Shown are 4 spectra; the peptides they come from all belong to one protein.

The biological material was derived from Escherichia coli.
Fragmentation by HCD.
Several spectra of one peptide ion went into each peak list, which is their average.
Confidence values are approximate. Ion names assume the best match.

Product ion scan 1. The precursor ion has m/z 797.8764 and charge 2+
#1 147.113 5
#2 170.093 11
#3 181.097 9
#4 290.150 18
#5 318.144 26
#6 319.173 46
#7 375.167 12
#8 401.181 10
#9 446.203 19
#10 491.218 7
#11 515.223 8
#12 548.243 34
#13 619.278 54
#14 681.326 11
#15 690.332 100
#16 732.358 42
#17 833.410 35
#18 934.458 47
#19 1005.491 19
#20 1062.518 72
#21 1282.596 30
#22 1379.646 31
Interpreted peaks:
319.173,y3
491.218,y5
548.243,y6
619.278,y7
732.358,y8
833.410,y9
934.458,y10
1005.491,y11
1062.518,y12
1282.596,y13
1379.646,y14
690.332,y14++
681.326,y14-H2O++
515.223,b5-H2O
290.150,internal PY[+57.0215]-CO
318.144,internal PY[+57.0215]
375.167,internal PY[+57.0215]G
446.203,internal PY[+57.0215]GA
Peptide call: GGTPY[+57.0215]GATTIAGGDGSR (high, 99%)

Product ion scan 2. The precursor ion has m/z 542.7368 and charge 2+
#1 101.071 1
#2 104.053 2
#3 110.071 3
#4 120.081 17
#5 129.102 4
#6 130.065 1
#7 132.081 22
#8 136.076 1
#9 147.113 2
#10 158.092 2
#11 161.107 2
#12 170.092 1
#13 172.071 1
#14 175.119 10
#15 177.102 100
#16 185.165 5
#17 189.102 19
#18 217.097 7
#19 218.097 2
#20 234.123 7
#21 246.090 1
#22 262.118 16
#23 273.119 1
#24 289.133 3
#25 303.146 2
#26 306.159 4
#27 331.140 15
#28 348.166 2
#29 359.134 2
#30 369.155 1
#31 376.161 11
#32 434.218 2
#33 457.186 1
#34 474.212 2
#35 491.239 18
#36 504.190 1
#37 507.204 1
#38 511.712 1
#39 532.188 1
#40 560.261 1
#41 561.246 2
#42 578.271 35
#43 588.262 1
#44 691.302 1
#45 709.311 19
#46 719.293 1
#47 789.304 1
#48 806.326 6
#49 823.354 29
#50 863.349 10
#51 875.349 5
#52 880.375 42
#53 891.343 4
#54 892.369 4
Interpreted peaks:
175.119,y1
306.159,y2
434.218,y3
491.239,y4
578.271,y5
709.311,y6
823.354,y7
880.375,y8
262.118,b2
376.161,b3
507.204,b4
158.092,y1-NH3
289.133,y2-NH3
474.212,y4-NH3
560.261,y5-H2O
561.246,y5-NH3
691.302,y6-H2O
806.326,y7-NH3
863.349,y8-NH3
359.134,b3-NH3
177.102,a1
234.123,a2
348.166,a3
172.071,internal GN
218.097,internal NM-CO
246.090,internal NM
273.119,internal SGQ
101.071,immonium Q
104.053,immonium M
120.081,immonium F
Peptide call: [+57.0215]-FGNMSGQMR (high, 99%)

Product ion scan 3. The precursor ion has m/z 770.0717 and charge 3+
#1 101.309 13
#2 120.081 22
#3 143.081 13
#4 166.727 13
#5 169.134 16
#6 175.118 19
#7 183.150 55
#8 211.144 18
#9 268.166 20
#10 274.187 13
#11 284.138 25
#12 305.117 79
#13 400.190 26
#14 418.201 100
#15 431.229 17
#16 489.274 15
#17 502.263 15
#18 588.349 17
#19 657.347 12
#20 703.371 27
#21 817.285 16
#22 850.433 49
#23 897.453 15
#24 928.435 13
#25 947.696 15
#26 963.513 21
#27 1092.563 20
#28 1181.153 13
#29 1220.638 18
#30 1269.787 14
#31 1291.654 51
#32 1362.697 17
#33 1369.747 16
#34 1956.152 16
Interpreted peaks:
175.118,y1
274.187,y2
489.274,y4
588.349,y5
703.371,y6
850.433,y7
963.513,y8
1092.563,y9
1220.638,y10
1291.654,y11
1362.697,y12
268.166,internal PIG
431.229,internal PIGY
502.263,internal PIGYA
120.081,immonium F
Peptide call: GM[+15.9949]VIVPIGYAAQELFDVSQVR (high, 98%)

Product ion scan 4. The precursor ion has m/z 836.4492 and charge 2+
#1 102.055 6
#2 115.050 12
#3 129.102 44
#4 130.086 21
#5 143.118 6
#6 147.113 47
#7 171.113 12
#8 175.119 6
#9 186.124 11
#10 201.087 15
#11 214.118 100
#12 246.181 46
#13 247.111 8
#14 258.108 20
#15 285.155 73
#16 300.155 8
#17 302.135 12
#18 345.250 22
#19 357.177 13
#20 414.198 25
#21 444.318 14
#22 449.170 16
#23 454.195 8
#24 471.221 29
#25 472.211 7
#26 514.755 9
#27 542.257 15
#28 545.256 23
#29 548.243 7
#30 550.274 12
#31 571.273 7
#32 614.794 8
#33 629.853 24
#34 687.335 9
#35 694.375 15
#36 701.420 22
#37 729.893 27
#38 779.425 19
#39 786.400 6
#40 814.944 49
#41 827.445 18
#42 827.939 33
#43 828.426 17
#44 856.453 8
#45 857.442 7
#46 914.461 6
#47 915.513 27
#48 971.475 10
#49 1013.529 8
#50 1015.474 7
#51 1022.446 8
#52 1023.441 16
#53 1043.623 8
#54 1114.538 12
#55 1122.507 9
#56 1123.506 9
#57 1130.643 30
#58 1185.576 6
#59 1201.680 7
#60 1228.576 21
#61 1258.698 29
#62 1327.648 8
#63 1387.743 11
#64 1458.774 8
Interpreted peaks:
147.113,y1
246.181,y2
345.250,y3
444.318,y4
701.420,y7
915.513,y9
1130.643,y11
1201.680,y12
1258.698,y13
629.853,y13++
1387.743,y14
694.375,y14++
1458.774,y15
729.893,y15++
779.425,y16++
115.050,b1
214.118,b2
285.155,b3
414.198,b4
471.221,b5
542.257,b6
856.453,b9
971.475,b10
514.755,b11++
550.274,b12++
1228.576,b13
614.794,b13++
1327.648,b14
129.102,y1-H2O
130.086,y1-NH3
186.124,a2
827.445,prec-H2O++
827.939,prec-NH3++
143.118,internal VA-CO
171.113,internal VA
201.087,internal AE
258.108,internal AEG
300.155,internal VAE
357.177,internal VAEG
102.055,immonium E
828.426,prec-NH3++ iso1
857.442,b9 iso1
Peptide call: [+43.0058]-AVAEGASKVDGAEVVVK (high, 99%)

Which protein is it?
NAD(P)H dehydrogenase (quinone) (wrbA, P0A8G6).

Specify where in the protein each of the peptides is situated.
AVAEGASKVDGAEVVVK (21-37), FGNMSGQMR (80-88), GMVIVPIGYAAQELFDVSQVR (135-155), GGTPYGATTIAGGDGSR (156-172).

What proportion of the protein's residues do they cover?
64 out of 198 residues (32%).